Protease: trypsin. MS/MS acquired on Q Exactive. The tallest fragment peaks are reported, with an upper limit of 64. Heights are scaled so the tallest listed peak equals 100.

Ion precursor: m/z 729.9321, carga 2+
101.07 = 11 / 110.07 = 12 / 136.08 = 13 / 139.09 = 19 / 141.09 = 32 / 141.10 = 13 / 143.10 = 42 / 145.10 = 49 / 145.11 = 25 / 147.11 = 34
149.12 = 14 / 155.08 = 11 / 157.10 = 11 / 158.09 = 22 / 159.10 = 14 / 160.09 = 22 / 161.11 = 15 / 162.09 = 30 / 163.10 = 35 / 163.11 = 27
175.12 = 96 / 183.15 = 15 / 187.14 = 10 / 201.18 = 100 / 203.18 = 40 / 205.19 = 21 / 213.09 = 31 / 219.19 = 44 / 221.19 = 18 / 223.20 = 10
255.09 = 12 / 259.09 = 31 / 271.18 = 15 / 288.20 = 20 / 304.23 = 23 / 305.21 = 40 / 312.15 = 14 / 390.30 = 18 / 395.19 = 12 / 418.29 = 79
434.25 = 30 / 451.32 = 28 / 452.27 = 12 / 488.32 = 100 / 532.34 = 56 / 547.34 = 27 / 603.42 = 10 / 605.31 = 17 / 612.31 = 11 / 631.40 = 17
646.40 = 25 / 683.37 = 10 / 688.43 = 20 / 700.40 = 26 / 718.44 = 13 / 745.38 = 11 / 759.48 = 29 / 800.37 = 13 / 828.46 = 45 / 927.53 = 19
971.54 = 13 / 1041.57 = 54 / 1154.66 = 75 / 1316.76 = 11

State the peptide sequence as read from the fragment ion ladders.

The precursor's neutral mass is 1457.850 Da, given m/z 729.9321 and charge 2+.

Reading the y ions from the C-terminus, with water plus a proton (19.018) as the start:
y1 175.12: +156.10 = R
y2 288.20: +113.08 = L/I
y4 488.32: +200.12 = possibly L/I + S, or T + V
y6 700.40: +212.08 = possibly D + P
y? 828.46: +128.06 = possibly Q, or A + G
y? 927.53: +99.07 = V
y? 1041.57: +114.04 = N
From the final y ion to the full peptide (MH+): 417.29 = L/I with the terminal +304.21

b fragments, read from the N-terminus, starting with one proton (1.007):
b1 418.29: +417.28 = L/I with the terminal +304.21
b2 532.34: +114.05 = N
b3 631.40: +99.06 = V
b4 688.43: +57.03 = G
b? 971.54: +283.11 = a gap of unknown composition

The complement of y 700.40 lies 71.03 from b 688.43: A

Together the steps give [iTRAQ8plex]-LNVGA[gap 212.08][gap 200.12]LR, with each open stretch written as its mass. L stands for leucine or isoleucine, which have the same mass.

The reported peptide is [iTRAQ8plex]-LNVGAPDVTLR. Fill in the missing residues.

PD weighs 212.080, for the gap of 212.08.
VT weighs 200.116, for the gap of 200.12.
The whole peptide comes to 1457.851 Da, against 1457.850 measured.

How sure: 0.99
Annotated peaks: VG internal 157.10; y1-NH3 158.09; y1 175.12; PD internal 213.09; y2-NH3 271.18; y2 288.20; PDV internal 312.15; a1 390.30; b1 418.29; y4 488.32; b2 532.34; a3 603.42; b3 631.40; y6-NH3 683.37; b4 688.43; y6 700.40; y8 828.46; y9 927.53; b7 971.54; y10 1041.57